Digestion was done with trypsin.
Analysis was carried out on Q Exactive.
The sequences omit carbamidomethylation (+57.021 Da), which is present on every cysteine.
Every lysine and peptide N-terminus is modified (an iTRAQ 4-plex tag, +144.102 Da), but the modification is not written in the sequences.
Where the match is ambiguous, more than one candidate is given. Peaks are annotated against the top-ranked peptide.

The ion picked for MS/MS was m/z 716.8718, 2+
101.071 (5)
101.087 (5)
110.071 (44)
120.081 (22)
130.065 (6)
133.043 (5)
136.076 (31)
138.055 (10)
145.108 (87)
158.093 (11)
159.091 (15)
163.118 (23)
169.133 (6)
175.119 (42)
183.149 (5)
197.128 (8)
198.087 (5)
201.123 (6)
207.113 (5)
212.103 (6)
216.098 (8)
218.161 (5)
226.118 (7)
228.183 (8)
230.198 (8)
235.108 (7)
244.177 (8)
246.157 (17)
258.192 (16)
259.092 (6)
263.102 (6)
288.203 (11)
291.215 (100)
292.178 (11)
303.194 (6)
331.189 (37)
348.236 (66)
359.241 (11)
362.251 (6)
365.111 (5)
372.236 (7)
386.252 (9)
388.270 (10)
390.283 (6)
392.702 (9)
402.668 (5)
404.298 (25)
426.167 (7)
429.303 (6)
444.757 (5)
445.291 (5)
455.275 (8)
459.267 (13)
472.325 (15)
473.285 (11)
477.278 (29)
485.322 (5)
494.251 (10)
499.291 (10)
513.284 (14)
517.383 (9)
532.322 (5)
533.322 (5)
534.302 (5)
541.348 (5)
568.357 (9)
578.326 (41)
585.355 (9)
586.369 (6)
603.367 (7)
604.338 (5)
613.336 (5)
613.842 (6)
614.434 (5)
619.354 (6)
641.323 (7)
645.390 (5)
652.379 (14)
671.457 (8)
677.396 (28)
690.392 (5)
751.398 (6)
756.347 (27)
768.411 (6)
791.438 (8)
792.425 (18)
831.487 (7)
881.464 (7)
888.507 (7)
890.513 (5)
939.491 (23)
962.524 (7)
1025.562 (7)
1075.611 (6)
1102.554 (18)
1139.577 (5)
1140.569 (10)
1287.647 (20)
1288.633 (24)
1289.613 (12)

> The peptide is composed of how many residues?
Residues: 9.

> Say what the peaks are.
F immonium = 120.08 | Y immonium = 136.08 | cleaved tag = 145.11 | W immonium = 159.09 | y1 = 291.22 | a1 = 303.19 | b1 = 331.19 | y2 = 348.24 | YFD internal = 426.17 | y3-H2O = 459.27 | y3 = 477.28 | b2 = 494.25 | y4 = 578.33 | b3 = 641.32 | y5 = 677.40 | b4 = 756.35 | y6 = 792.43 | y7 = 939.49 | y8 = 1102.55

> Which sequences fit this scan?
WYFDVTEGK
ID confidence: 99%
Other candidates: -